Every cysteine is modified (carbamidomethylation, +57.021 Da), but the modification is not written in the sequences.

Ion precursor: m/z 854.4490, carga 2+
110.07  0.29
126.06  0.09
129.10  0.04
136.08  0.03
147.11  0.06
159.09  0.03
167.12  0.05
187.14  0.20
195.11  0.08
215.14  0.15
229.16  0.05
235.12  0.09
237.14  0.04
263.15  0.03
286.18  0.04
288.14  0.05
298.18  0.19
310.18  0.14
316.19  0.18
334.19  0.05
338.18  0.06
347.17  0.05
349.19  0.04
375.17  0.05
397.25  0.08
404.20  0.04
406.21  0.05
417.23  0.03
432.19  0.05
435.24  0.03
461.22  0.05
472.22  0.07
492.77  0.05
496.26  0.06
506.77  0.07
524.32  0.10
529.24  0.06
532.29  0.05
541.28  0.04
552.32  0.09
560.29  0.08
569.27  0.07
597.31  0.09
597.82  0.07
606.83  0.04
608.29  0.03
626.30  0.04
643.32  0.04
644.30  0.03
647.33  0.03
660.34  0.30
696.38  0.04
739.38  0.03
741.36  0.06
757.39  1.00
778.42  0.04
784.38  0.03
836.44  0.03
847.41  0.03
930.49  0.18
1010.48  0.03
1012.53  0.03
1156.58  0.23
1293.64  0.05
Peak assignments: imm(H) 110.07 | y1-H2O 129.10 | imm(Y) 136.08 | y1 147.11 | imm(W) 159.09 | a2 187.14 | b2 215.14 | int. HP 235.12 | int. VH 237.14 | int. TW 288.14 | b3-H2O 298.18 | y2 310.18 | b3 316.19 | int. VHP 334.19 | int. TVH 338.18 | b4-H2O 397.25 | int. TVHP 435.24 | int. HPEP 461.22 | y3 496.26 | b9++ 506.77 | a5 524.32 | b5 552.32 | int. PEPHV 560.29 | y4 597.31 | b11-H2O++ 597.82 | b11++ 606.83 | y10++ 647.33 | y5 696.38 | b7 778.42 | int. PHVTWY 784.38 | y7 930.49 | b9 1012.53 | y9 1156.58 | y10 1293.64
Top hit: TITVHPEPHVTWYK (high, 99%)
Modifications: none | Theoretical neutral mass: 1706.8780 Da | Error: +3.2 ppm | Intensity explained: 53% | Bond coverage: 10 of 13 | Protein: Titin (TTN, Q8WZ42) | Species: Homo sapiens | Observed mass: 1706.883 Da | Residues the ladder does not order: T1-I2, P6-E7, P8-H9

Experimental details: Sample organism: Homo sapiens. A draft map of the human proteome built by deep proteomic profiling of 30 histologically normal human samples: 17 adult tissues, 7 fetal tissues and 6 purified primary blood cell types. Each sample was fractionated at protein level (SDS-PAGE gel) or peptide level (basic reversed-phase), and each fraction was analysed by high-resolution LC-MS/MS on two Orbitrap instruments. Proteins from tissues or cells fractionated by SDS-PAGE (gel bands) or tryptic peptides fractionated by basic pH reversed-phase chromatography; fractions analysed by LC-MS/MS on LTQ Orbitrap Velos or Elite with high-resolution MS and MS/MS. Experimental condition: clinical group: histologically normal; time: adult; material: heart; extract: basic reversed-phase peptide fractionation; method: basic reversed-phase fractionation, LTQ Orbitrap Velos; fraction: 25. How were the ions fragmented? By HCD.